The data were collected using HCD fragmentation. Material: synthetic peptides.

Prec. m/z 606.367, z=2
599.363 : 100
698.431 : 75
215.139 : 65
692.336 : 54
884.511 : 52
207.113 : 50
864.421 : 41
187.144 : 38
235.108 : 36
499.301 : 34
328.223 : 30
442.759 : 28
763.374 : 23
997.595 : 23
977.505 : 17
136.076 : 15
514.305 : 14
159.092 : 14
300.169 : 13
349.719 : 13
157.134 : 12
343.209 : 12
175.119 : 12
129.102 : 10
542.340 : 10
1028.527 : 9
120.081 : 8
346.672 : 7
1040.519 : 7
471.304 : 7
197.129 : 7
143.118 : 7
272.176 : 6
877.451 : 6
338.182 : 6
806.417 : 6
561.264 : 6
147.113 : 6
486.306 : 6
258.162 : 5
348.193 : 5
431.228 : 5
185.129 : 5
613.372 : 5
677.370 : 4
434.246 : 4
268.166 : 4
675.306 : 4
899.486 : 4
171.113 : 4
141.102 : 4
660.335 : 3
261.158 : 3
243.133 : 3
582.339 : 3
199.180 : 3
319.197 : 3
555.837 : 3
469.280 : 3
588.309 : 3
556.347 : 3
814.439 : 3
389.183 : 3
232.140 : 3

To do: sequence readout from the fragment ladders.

A precursor at m/z 606.367 with charge 2+ means a neutral mass of 1210.719 Da.

Here is the y series, read from the C-terminus and starting from water plus a proton (19.018):
y1 175.119: +156.101 = R
y3 343.209: +168.090 = a gap that fits A + P (order open)
y4 471.304: +128.095 = K
y5 542.340: +71.036 = A
y6 599.363: +57.023 = G
y7 698.431: +99.068 = V
y8 884.511: +186.080 = W
y9 997.595: +113.084 = L/I
MH+ exceeds the last y ion by 214.13, corresponding to a gap that fits L/I + T (order open)

b fragments, read from the N-terminus, starting with one proton (1.007):
b2 215.139: +214.132 = a gap that fits L/I + T (order open)
b3 328.223: +113.084 = L/I
b4 514.305: +186.082 = W
b5 613.372: +99.067 = V

Together the steps give [214.132 Da]LWVGAK[168.090 Da]R, with each open stretch written as its mass. I and L are not distinguished.

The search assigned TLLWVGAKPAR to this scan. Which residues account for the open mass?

214.132 = TL (calculated 214.132)
168.090 = PA (calculated 168.090)
Peptide mass: 1210.719 Da (calculated).

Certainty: 0.99
Ion assignments:
m/z 159.09: imm W
m/z 175.12: y1
m/z 187.14: a2
m/z 197.13: b2-H2O
m/z 215.14: b2
m/z 272.18: int. LW-CO
m/z 300.17: int. LW
m/z 328.22: b3
m/z 343.21: y3
m/z 349.72: y7++
m/z 434.25: y8-NH3++
m/z 442.76: y8++
m/z 471.30: y4
m/z 486.31: a4
m/z 499.30: y9++
m/z 514.31: b4
m/z 542.34: y5
m/z 582.34: y6-NH3
m/z 599.36: y6
m/z 613.37: b5
m/z 698.43: y7
m/z 884.51: y8
m/z 997.60: y9